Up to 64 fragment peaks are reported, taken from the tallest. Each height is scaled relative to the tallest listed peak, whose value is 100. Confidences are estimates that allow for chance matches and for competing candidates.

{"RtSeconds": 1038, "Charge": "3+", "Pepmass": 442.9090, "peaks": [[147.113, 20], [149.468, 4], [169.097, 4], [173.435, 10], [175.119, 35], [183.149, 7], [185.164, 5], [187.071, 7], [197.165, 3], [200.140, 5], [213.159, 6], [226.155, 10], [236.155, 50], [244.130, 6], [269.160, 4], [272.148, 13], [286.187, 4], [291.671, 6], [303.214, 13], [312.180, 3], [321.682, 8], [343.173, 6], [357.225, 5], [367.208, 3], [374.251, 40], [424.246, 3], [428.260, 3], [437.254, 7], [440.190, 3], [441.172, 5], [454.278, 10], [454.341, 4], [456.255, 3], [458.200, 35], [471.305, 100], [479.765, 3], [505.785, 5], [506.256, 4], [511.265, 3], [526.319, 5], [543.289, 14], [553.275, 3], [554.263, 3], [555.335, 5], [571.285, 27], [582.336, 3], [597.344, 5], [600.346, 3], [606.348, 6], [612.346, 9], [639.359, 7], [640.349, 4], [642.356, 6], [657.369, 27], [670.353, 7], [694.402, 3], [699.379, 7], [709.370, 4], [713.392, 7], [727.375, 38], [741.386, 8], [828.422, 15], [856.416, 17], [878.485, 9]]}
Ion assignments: int. PA = 169.097, y1 = 175.119, int. IV-CO = 185.164, int. GE = 187.071, int. AK = 200.140, int. IV = 213.159, y4^2+ = 236.155, y2-NH3 = 286.187, y5-H2O^2+ = 291.671, y2 = 303.214, int. GER = 343.173, y3-NH3 = 357.225, y3 = 374.251, b4-H2O = 440.190, b4-NH3 = 441.172, y4-NH3 = 454.278, int. GERI = 456.255, b4 = 458.200, y4 = 471.305, a5 = 543.289, b5-H2O = 553.275, b5-NH3 = 554.263, b5 = 571.285, y5-H2O = 582.336, y11-H2O^2+ = 597.344, y5 = 600.346, y11^2+ = 606.348, y6-H2O = 639.359, a6 = 642.356, y6 = 657.369, b6 = 670.353, a7 = 699.379, b7-H2O = 709.370, b7 = 727.375, a8 = 828.422, b8 = 856.416
Proposed sequence: DGERIVGEPAKR (high, 99%)
Chemical formula: C55H95N19O19
Calculated monoisotopic mass: 1325.7052 Da
Mass error: +0.0 ppm
Bonds covered: 9 of 11
From protein: Chaperone protein DnaK (dnaK, Q182E8)
Position in protein: 45-56
Precursor neutral mass: 1325.705 Da

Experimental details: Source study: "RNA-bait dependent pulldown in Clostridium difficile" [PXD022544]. The analysed material came from Clostridioides difficile 630. Bait RNAs coupled to adaptor-biotin streptavidin Dynabeads M-270; lysate applied, washed, eluted with LDS sample buffer; LC-MS/MS on Orbitrap Fusion. Experimental condition: strain: 630; material: cell lysate; extract: RNA-bait pull-down eluate (streptavidin beads). Cleavage enzyme: trypsin. Instrument used: Orbitrap Fusion. Fragmentation used: HCD.